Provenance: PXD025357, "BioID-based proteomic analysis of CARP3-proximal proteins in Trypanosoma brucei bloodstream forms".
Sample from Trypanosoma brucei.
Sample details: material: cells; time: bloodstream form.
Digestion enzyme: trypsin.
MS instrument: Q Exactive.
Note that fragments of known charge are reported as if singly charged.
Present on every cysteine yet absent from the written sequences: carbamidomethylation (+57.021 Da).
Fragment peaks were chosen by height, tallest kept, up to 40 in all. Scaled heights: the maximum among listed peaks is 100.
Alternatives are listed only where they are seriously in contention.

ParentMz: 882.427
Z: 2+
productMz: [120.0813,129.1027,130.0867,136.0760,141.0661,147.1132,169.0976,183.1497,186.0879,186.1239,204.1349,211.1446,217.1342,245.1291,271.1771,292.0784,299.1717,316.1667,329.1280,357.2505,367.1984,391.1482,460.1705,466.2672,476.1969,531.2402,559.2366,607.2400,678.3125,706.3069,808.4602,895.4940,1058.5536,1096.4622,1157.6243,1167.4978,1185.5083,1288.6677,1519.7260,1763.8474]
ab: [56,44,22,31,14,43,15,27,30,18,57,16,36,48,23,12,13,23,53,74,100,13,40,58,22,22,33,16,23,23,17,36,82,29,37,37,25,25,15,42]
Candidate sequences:
  FPACMVYSGTAIVYGK [firm]
Monoisotopic mass: 1762.8422 Da
Share of listed intensity explained: 84%
Bond coverage: 12 of 15
Source protein: Probable calcium-transporting ATPase (TBA1, P35315)
Identified fragments: immonium F (120.0813), y1-H2O (129.1027), y1-NH3 (130.0867), immonium Y (136.0760), y1 (147.1132), PA internal (169.0976), y2-H2O (186.1239), y2 (204.1349), a2 (217.1342), b2 (245.1291), CM internal (292.0784), b3 (316.1667), PAC internal (329.1280), y3 (367.1984), CMV internal (391.1482), PACM internal (460.1705), y4 (466.2672), b4 (476.1969), PACMV internal (559.2366), b5 (607.2400), a6 (678.3125), b6 (706.3069), y8 (808.4602), y9 (895.4940), y10 (1058.5536), b10-H2O (1096.4622), y11 (1157.6243), b11-H2O (1167.4978), b11 (1185.5083), y12 (1288.6677), y14 (1519.7260), parent (1763.8474)